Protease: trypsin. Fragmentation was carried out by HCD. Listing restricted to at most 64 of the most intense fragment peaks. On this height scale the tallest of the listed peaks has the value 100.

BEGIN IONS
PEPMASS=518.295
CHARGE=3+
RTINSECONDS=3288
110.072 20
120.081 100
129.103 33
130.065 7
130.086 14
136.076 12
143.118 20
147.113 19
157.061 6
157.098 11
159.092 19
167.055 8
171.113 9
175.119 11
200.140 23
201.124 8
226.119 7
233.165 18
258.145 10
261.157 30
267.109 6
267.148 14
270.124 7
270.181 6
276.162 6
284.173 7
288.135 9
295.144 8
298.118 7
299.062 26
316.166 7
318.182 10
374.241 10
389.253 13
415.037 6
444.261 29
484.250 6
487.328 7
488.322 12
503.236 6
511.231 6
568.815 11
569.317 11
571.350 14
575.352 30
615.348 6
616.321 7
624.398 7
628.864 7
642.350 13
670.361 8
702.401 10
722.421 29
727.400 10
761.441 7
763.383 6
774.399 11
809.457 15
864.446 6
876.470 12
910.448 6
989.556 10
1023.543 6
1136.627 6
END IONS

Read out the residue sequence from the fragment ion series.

For precursor m/z 518.295 and charge 3+: neutral mass 1551.863 Da.

y series from the C-terminal end, starting value H2O + H+ (19.018):
y1 147.113: +128.095 = K
y2 261.157: +114.044 = N
y3 374.241: +113.084 = L/I
y4 487.328: +113.087 = L/I
y6 761.441: +274.113 = maybe H + H
y7 876.470: +115.029 = D
y8 989.556: +113.086 = L/I
y9 1136.627: +147.071 = F
Mass difference, last y ion to MH+: 416.24 = a gap (residues unknown)

Reading from the N-terminal end, the b series starts at a proton (1.007):
b ion 157.098: +156.091 = a gap that may be R, or G + V (this step gives no order)
b ion 270.181: +113.083 = L/I

Across the two ladders, b 270.181 to the complement of y 1136.627: 147.07 = F

These singly charged ions give only part of the sequence: [156.091 Da]LFFLD[274.113 Da]LLNK. Leu and Ile weigh the same, so both are written L.

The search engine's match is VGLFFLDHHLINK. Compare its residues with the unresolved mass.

The gap of 156.091 is VG, calculated 156.090.
The gap of 274.113 is HH, calculated 274.118.
The peptide's calculated mass is 1551.856 Da.

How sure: 99%
Explained peaks:
immonium H: 110.07
immonium F: 120.08
a2: 129.10
y1-NH3: 130.09
y1: 147.11
b2: 157.10
y2: 261.16
b3: 270.18
int(GLF): 318.18
y3: 374.24
y4: 487.33
int(LDHH): 503.24
y9^2+: 568.82
y9^2+ M+1: 569.32
y10^2+: 642.35
y12^2+: 727.40
y6: 761.44
y7: 876.47
y8: 989.56
y9: 1136.63